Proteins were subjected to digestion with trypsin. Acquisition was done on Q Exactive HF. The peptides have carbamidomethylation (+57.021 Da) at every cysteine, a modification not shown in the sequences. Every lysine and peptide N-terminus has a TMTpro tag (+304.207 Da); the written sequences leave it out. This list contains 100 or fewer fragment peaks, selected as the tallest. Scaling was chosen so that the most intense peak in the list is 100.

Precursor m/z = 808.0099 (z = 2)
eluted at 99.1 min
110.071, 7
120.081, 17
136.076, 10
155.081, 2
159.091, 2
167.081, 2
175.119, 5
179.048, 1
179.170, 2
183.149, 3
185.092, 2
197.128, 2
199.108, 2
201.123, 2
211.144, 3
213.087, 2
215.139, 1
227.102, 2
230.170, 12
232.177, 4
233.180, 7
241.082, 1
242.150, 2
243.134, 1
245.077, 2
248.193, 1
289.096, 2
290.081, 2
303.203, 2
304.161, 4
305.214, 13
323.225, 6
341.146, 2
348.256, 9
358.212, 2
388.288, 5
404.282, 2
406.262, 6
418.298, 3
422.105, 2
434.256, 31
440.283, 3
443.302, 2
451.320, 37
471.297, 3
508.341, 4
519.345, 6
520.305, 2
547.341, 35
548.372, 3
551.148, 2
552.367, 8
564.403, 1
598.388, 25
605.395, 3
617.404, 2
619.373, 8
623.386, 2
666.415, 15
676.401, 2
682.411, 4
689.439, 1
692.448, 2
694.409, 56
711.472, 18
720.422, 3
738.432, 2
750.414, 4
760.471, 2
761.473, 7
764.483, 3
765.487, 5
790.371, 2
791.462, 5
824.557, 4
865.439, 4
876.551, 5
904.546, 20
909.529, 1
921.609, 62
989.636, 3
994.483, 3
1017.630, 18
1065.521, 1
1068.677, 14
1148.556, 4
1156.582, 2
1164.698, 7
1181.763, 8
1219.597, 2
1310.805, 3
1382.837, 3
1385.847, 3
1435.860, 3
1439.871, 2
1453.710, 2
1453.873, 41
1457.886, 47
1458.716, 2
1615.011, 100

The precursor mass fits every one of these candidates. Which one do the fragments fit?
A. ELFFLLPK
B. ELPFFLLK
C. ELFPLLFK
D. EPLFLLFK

Answer: C

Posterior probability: 99%
Explained peaks: 120.081 imm F; 183.149 PL-CO internal; 211.144 PL internal; 305.214 tag ion; 358.212 LFP internal; 406.262 a1; 434.256 b1; 451.320 y1; 471.297 LFPL internal; 519.345 a2; 547.341 b2; 598.388 y2; 666.415 a3; 676.401 b3-H2O; 694.409 b3; 711.472 y3; 791.462 b4; 824.557 y4; 876.551 a5; 904.546 b5; 921.609 y5; 989.636 a6; 1017.630 b6; 1068.677 y6; 1164.698 b7; 1181.763 y7; 1615.011 parent